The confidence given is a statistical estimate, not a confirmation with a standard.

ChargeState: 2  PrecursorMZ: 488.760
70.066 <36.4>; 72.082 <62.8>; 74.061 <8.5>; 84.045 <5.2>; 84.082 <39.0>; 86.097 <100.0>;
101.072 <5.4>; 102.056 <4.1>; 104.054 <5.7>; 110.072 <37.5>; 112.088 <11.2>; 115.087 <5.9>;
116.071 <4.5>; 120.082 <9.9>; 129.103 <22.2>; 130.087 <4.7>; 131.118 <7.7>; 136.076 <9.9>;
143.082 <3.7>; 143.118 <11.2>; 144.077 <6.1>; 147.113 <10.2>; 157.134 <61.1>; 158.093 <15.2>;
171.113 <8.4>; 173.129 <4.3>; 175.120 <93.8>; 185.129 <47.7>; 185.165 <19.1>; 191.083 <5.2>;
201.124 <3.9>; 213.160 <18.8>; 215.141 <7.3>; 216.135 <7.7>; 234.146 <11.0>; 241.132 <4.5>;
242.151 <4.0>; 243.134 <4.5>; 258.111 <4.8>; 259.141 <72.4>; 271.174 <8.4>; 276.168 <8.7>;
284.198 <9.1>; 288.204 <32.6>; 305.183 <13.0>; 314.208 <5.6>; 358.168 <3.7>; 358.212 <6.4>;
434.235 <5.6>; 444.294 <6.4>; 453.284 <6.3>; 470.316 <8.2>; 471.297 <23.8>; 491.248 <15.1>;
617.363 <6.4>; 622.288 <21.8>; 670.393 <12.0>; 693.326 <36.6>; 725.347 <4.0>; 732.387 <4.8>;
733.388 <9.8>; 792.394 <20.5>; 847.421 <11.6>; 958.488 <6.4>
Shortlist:
1) ALVAMGEASK | 0.99
Mods: none
Intensity explained: 46%
Backbone bonds with an ion: 7 of 9
Taxon: Streptomyces rimosus
Matched peaks: y1 at 147.113, y2 at 234.146, y3 at 305.183, y5 at 491.248, y6 at 622.288, y7 at 693.326, y8 at 792.394, b2 at 185.129, b3 at 284.198, y1-H2O at 129.103, y1-NH3 at 130.087, y2-H2O at 216.135, a2 at 157.134, internal GEA at 258.111, imm. V at 72.082, imm. E-H2O at 84.045, imm. K-NH3 at 84.082, imm. L/I at 86.097, imm. E at 102.056, imm. M at 104.054

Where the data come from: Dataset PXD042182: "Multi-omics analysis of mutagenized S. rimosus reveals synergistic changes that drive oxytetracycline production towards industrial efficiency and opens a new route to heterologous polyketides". The sample material stems from Streptomyces rimosus subsp. rimosus. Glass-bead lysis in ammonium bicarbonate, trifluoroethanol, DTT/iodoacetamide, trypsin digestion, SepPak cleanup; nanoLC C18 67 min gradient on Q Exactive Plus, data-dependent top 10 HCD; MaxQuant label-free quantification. Sample details: material: cells. Proteins were cut into peptides with trypsin. These are deconvoluted peaks, so an ion of higher charge, the precursor included, can appear at its 1+ m/z.